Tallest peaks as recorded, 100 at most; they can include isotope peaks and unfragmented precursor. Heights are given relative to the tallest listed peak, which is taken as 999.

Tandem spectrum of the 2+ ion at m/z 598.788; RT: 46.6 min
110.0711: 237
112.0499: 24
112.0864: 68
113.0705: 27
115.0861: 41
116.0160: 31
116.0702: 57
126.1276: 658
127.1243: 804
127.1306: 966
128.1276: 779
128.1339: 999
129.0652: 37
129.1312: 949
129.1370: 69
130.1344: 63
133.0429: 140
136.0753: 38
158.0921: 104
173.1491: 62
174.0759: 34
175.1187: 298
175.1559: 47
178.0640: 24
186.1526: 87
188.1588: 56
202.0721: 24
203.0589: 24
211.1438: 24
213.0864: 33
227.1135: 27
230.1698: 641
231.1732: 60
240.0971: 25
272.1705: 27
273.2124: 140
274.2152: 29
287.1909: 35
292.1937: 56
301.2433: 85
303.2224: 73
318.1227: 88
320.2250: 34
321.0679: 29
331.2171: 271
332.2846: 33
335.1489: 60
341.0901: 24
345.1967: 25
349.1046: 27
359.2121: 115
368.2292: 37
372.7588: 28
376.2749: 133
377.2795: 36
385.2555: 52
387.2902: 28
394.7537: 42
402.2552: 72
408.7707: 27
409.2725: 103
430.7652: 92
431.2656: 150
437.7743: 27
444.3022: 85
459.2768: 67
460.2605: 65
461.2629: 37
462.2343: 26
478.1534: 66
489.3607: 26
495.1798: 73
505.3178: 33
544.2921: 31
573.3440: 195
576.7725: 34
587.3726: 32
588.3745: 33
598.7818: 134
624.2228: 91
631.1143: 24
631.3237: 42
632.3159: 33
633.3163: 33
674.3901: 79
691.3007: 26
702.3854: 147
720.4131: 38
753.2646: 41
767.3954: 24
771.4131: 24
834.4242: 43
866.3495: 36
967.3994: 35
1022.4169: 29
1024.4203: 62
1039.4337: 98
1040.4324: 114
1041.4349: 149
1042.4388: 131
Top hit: (tmt)-TIEEC(cam)C(cam)R
ID confidence: highly likely, 90%
Mods: a TMT 6/10/11-plex tag on the N-terminus, carbamidomethylation on C5 and carbamidomethylation on C6; Chemical formula: C44[13C]4H82N13[15N]O17S2; Monoisotopic mass: 1195.5528 Da; Matched intensity: 68%; Bond coverage: 6 of 6; Protein match: Tripartite motif-containing protein 55 (TRIM55, Q9BYV6); Precursor neutral mass: 1195.561 Da
Peak annotations: R-NH3 immonium = 112.09, reporter = 126.13, reporter = 127.12, reporter = 127.13, reporter = 128.13, reporter = 128.13, reporter = 129.13, reporter = 129.14, reporter = 130.13, C(cam) immonium = 133.04, y_1-NH3 = 158.09, y_1 = 175.12, tag ion = 230.17, tag ion isotope = 231.17, a_1 = 303.22, y_2-NH3 = 318.12, b_1 = 331.22, y_2 = 335.15, b_2 = 444.30, y_3-NH3 = 478.15, y_3 = 495.18, b_3 = 573.34, prec++ = 598.78, y_4 = 624.22, a_4 = 674.39, b_4 = 702.39, y_5 = 753.26, y_6 = 866.35

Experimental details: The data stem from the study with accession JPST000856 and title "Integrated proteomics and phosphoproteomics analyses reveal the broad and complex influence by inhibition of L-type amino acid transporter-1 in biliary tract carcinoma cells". Sample organism: Homo sapiens. Recorded for this sample: strain: KKU-055; material: biliary tract cancer cells; extract: whole proteome. Cleavage enzyme: trypsin. The instrument was Q Exactive.